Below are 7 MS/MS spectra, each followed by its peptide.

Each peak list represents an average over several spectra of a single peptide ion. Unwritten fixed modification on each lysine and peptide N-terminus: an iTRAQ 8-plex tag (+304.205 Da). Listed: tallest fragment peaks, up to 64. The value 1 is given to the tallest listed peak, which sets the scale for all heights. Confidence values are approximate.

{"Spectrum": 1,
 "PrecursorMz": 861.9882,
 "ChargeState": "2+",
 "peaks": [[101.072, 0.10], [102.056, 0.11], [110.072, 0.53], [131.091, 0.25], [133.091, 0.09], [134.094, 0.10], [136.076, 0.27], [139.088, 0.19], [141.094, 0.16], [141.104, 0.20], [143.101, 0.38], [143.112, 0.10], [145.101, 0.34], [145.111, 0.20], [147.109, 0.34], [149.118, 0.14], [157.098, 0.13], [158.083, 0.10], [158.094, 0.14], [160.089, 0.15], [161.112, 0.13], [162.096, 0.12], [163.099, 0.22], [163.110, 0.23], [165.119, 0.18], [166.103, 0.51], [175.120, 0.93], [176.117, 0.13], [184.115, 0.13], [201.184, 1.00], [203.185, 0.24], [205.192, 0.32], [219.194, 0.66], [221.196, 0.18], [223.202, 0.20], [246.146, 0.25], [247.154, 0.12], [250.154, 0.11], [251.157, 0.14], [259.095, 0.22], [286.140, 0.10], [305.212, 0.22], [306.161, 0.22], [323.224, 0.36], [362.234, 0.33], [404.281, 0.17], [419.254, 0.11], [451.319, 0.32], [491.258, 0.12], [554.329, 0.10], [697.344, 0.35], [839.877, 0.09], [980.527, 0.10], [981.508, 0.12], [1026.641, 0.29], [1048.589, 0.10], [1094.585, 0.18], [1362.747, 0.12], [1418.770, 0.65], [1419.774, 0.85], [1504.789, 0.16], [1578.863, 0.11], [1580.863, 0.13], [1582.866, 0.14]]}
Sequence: GGYDINGLILVER
Certainty: 99%
Modified residues: only the fixed ones
Formula: C70[13C]7H127N20[15N]O23
Theoretical neutral mass: 1721.9619 Da
Source protein: GTPase Era (era, P06616)
Matched peaks: immonium E = 102.056; immonium Y = 136.076; y1-NH3 = 158.094; y1 = 175.120; intact tag = 305.212; b1 = 362.234; b2 = 419.254; a3 = 554.329; b4 = 697.344; b7 = 981.508; y9 = 1026.641; b8 = 1094.585; b11 = 1419.774

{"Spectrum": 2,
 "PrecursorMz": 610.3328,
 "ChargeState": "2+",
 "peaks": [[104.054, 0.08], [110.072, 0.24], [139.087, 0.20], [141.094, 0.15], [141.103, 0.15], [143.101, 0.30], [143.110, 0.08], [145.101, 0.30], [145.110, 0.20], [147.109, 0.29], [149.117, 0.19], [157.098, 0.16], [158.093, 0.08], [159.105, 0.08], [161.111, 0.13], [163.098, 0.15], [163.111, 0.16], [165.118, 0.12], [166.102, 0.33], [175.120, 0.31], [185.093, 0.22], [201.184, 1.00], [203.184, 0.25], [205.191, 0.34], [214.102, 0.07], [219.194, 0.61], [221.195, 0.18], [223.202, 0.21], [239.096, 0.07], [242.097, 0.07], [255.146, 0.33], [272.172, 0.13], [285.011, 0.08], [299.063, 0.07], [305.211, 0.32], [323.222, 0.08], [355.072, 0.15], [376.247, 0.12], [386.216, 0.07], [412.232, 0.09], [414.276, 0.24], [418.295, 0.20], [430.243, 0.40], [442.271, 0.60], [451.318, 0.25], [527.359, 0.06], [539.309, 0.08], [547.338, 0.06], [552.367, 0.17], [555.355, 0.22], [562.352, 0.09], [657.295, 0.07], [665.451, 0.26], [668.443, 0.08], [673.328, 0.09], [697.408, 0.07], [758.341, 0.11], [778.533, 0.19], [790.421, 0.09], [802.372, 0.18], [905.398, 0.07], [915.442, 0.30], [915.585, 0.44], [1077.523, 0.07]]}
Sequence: IEQDGTPR
Certainty: 99%
Modified residues: only the fixed ones
Formula: C44[13C]7H86N15[15N]O18
Theoretical neutral mass: 1218.6511 Da
Source protein: Spermidine/putrescine import ATP-binding protein PotA (potA, P69874)
Matched peaks: y1-NH3 = 158.093; y1 = 175.120; y2-NH3 = 255.146; y2 = 272.172; intact tag = 305.211; y4-H2O = 412.232; b1 = 418.295; y4 = 430.243; b2 = 547.338; y6 = 673.328; b4 = 790.421; y7 = 802.372

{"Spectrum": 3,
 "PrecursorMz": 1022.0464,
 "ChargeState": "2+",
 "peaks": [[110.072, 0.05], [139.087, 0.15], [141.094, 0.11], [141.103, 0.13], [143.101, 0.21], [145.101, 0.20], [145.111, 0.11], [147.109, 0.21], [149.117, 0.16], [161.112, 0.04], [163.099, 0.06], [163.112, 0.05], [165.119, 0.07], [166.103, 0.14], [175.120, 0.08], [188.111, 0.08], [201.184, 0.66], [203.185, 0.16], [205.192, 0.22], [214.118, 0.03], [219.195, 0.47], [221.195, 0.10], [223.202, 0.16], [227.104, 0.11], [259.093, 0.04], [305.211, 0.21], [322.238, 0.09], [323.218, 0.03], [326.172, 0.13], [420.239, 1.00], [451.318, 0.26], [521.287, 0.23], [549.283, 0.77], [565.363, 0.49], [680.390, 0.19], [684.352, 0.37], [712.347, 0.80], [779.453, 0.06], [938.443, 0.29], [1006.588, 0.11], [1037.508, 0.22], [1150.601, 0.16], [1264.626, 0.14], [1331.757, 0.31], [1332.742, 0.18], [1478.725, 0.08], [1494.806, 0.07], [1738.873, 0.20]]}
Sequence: DEYPEVLNVDNK
Certainty: 99%
Modified residues: only the fixed ones
Formula: C76[13C]14H143N21[15N]2O30
Theoretical neutral mass: 2042.0782 Da
Source protein: Anaerobic glycerol-3-phosphate dehydrogenase subunit C (glpC, P0A996)
Matched peaks: int NV = 214.118; int PE = 227.104; intact tag = 305.211; int PEV = 326.172; b1 = 420.239; y1 = 451.318; a2 = 521.287; b2 = 549.283; y2 = 565.363; y3 = 680.390; a3 = 684.352; b3 = 712.347; y4 = 779.453; b5 = 938.443; y6 = 1006.588; b6 = 1037.508; b7 = 1150.601; b8 = 1264.626; y9 = 1331.757; y9 13C = 1332.742; b10 = 1478.725; y10 = 1494.806

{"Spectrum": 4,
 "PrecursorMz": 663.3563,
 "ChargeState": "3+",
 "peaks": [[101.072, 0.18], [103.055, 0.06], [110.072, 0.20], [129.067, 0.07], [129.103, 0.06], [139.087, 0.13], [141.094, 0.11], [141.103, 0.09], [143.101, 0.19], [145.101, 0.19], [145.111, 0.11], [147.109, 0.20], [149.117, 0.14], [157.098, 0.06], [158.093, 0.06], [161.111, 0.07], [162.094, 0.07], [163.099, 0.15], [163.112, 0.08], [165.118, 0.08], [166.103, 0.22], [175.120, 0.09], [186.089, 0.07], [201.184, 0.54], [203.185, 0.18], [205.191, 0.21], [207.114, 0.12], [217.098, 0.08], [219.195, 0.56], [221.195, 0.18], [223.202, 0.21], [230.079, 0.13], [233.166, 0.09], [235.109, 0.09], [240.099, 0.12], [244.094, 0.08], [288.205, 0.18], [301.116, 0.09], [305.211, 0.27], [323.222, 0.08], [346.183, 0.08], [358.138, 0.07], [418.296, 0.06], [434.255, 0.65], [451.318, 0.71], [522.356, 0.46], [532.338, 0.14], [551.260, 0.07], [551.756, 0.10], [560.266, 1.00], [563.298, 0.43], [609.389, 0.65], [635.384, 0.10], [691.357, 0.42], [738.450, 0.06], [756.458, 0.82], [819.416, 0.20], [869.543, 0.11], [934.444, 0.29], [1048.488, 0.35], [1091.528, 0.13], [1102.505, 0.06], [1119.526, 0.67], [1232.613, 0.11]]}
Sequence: EEQQDNAIFSAK
Certainty: 99%
Modified residues: only the fixed ones
Formula: C72[13C]14H138N22[15N]2O29
Theoretical neutral mass: 1987.0472 Da
Source protein: 2,3-bisphosphoglycerate-independent phosphoglycerate mutase (gpmI, P37689)
Matched peaks: immonium Q = 101.072; int NA-CO = 158.093; int NA = 186.089; int FS-CO = 207.114; int FS-H2O = 217.098; int DN = 230.079; int FS = 235.109; int QD = 244.094; int DNA = 301.116; intact tag = 305.211; int QDN = 358.138; b1 = 434.255; y1 = 451.318; y2 = 522.356; b2 = 563.298; y3 = 609.389; b3 = 691.357; y4-H2O = 738.450; y4 = 756.458; b4 = 819.416; y5 = 869.543; b5 = 934.444; b6 = 1048.488; a7 = 1091.528; b7-NH3 = 1102.505; b7 = 1119.526; b8 = 1232.613

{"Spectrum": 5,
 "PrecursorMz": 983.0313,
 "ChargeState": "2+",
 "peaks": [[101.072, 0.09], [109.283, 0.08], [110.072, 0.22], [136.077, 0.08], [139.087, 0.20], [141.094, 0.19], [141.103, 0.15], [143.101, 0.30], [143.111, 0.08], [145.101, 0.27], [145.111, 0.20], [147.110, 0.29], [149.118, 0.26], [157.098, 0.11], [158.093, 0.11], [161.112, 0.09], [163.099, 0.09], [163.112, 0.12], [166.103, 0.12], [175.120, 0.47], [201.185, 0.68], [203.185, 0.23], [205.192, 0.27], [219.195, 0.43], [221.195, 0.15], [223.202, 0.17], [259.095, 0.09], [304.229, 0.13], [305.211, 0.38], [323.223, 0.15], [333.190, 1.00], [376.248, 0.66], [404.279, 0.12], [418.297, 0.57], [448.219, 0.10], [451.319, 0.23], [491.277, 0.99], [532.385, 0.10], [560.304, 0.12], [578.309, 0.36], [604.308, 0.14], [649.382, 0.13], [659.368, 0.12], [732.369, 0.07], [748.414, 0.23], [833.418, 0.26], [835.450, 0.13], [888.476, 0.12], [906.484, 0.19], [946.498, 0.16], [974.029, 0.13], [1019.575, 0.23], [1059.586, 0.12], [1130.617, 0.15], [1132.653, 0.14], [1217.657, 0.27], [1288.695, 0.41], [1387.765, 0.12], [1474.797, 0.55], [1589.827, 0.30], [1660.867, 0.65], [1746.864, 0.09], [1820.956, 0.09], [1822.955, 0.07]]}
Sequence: ADSVASALITQGVDASR
Certainty: 99%
Modified residues: only the fixed ones
Formula: C75[13C]7H141N24[15N]O30
Theoretical neutral mass: 1964.0481 Da
Source protein: Probable lipoprotein YiaD (yiaD, P37665)
Matched peaks: immonium Q = 101.072; int GV = 157.098; y1-NH3 = 158.093; y1 = 175.120; intact tag = 305.211; y3 = 333.190; b1 = 376.248; y4 = 448.219; b2 = 491.277; b3-H2O = 560.304; b3 = 578.309; y6 = 604.308; b4-H2O = 659.368; y7 = 732.369; b5 = 748.414; y8 = 833.418; b6 = 835.450; b7-H2O = 888.476; b7 = 906.484; y9 = 946.498; prec-H2O 2+ = 974.029; b8 = 1019.575; y10 = 1059.586; y11 = 1130.617; b9 = 1132.653; y12 = 1217.657; y13 = 1288.695; y14 = 1387.765; y15 = 1474.797; y16 = 1589.827

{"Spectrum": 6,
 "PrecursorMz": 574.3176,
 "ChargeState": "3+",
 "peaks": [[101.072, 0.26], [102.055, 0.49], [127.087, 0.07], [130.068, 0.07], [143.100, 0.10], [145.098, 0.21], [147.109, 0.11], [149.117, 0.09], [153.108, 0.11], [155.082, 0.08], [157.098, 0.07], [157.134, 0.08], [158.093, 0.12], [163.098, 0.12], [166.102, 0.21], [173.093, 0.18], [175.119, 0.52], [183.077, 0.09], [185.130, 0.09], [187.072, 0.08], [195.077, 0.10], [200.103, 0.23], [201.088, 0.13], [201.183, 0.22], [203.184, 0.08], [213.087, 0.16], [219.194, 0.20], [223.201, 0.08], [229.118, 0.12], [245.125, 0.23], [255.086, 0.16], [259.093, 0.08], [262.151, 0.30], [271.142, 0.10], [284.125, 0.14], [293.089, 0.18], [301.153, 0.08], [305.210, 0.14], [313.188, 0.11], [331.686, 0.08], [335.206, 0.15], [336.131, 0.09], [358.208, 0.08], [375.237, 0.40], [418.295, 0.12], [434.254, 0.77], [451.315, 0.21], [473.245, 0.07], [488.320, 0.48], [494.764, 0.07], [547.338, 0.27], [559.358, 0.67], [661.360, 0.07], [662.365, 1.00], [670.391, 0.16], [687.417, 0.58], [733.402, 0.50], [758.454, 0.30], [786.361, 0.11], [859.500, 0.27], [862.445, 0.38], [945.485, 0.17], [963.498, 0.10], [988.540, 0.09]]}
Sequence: ELDAETAQAIISR
Certainty: 99%
Modified residues: only the fixed ones
Formula: C66[13C]7H125N20[15N]O26
Theoretical neutral mass: 1719.9310 Da
Source protein: Bifunctional purine biosynthesis protein PurH (purH, P15639)
Matched peaks: immonium Q = 101.072; immonium E = 102.055; int TA-CO = 145.098; int TA-H2O = 155.082; int AI-CO = 157.134; y1-NH3 = 158.093; int TA = 173.093; y1 = 175.119; int AE-H2O = 183.077; int AI = 185.130; int DA = 187.072; int AQ = 200.103; int AE = 201.088; int LD = 229.118; y2-NH3 = 245.125; y2 = 262.151; int AQA = 271.142; int TAQ = 301.153; intact tag = 305.210; int QAI = 313.188; y6-H2O 2+ = 335.206; y3-NH3 = 358.208; y3 = 375.237; b1 = 434.254; y4 = 488.320; b2 = 547.338; y5 = 559.358; b3 = 662.365; y6-NH3 = 670.391; y6 = 687.417; b4 = 733.402; y7 = 758.454; y8 = 859.500; b5 = 862.445; b6-H2O = 945.485; b6 = 963.498; y9 = 988.540

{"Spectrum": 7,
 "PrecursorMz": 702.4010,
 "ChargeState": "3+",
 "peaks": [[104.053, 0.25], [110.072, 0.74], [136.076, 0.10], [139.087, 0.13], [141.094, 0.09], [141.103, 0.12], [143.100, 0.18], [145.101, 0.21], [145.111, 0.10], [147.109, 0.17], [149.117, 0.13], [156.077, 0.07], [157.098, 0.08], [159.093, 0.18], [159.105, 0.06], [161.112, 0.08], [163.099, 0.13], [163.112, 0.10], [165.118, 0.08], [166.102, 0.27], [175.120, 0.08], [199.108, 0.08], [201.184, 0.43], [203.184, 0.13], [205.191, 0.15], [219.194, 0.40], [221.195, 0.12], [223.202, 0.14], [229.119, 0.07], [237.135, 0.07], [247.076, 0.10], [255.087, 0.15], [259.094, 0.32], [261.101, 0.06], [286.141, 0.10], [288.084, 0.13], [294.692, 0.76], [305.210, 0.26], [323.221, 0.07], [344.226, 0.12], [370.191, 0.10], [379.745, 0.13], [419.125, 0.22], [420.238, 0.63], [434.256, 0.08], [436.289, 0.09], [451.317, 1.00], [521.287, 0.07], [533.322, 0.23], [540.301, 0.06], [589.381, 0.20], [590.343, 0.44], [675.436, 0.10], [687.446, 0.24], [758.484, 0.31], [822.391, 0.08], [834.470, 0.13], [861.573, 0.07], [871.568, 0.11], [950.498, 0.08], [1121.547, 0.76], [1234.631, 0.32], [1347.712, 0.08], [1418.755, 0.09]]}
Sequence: DIGIMDGDLLAVHK
Certainty: 99%
Modified residues: only the fixed ones
Formula: C79[13C]14H157N23[15N]2O27S
Theoretical neutral mass: 2104.1812 Da
Source protein: LexA repressor (lexA, P0A7C2)
Matched peaks: immonium M = 104.053; immonium H = 110.072; int DL = 229.119; int VH = 237.135; int MD = 247.076; int GDL = 286.141; int DGD = 288.084; y2 2+ = 294.692; intact tag = 305.210; y3 2+ = 344.226; y4 2+ = 379.745; int MDGD = 419.125; b1 = 420.238; y5 2+ = 436.289; y1 = 451.317; b2 = 533.322; b3 = 590.343; y3 = 687.446; y4 = 758.484; b5 = 834.470; y5 = 871.568; b8 = 1121.547; b9 = 1234.631; b10 = 1347.712; b11 = 1418.755

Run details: The sample was taken from Escherichia coli. Spectra were acquired by HCD fragmentation.